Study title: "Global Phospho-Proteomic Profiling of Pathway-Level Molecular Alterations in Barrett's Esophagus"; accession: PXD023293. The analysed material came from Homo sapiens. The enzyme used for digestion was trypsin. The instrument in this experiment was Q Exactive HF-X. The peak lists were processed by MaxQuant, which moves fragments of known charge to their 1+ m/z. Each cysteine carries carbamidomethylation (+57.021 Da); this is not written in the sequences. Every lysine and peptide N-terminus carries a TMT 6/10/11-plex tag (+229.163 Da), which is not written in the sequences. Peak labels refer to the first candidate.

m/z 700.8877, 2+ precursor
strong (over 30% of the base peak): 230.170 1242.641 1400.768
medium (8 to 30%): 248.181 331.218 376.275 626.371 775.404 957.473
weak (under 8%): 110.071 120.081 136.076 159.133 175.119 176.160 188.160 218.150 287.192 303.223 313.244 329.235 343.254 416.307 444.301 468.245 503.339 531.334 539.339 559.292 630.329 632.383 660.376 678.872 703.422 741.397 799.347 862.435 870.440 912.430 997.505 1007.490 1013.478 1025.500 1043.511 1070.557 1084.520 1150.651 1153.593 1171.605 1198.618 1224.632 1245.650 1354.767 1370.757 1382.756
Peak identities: 136.076 = imm. Y, 230.170 = intact tag, 303.223 = a1, 331.218 = b1, 376.275 = y1, 416.307 = a2, 444.301 = b2, 503.339 = a3, 531.334 = b3, 539.339 = y2, 626.371 = y3, 632.383 = a4, 660.376 = b4, 741.397 = y4, 775.404 = b5, 862.435 = b6, 870.440 = y5, 957.473 = y6, 997.505 = a7, 1007.490 = b7-H2O, 1025.500 = b7, 1070.557 = y7, 1400.768 = precursor
What it could be:
#1 TLSEDSYK 99%
Mods: only the fixed ones
Elemental formula: C56[13C]8H103N11[15N]2O21
Precursor error: +0.6 ppm
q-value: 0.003
Species: Homo sapiens
Observed mass: 1399.761 Da
Stretches of unproven order: none